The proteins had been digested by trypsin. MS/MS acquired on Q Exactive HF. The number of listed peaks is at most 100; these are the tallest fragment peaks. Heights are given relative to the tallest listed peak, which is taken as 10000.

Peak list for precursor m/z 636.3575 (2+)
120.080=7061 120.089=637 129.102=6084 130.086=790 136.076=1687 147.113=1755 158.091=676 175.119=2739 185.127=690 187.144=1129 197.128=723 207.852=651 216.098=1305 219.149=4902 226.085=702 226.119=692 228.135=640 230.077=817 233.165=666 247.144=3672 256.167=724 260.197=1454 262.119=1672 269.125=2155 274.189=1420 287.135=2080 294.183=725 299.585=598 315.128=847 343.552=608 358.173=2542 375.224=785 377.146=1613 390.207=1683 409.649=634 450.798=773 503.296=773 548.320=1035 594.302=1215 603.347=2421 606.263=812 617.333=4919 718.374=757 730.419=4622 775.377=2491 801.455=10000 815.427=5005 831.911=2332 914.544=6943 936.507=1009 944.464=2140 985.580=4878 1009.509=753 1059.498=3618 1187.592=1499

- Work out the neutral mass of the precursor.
  First m/z − 1.00728, then × 2: 1270.700 Da.

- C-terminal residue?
  R, that is, arginine.

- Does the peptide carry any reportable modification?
  None to report.

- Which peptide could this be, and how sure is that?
  ASQALAINISGAR 99%

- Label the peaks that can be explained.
  y1-NH3: 158.09
y1: 175.12
int(SGA): 216.10
int(ALA): 256.17
b3-H2O: 269.13
b3: 287.14
b4: 358.17
y4: 390.21
y5: 503.30
y11-H2O^2: 548.32
y6: 617.33
y7: 730.42
y8: 801.46
y9: 914.54
y10: 985.58

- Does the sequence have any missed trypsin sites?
  No.

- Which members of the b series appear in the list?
  b3 and b4.

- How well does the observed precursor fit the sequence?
  The m/z should be 636.3570 in theory, so the error is +0.9 ppm.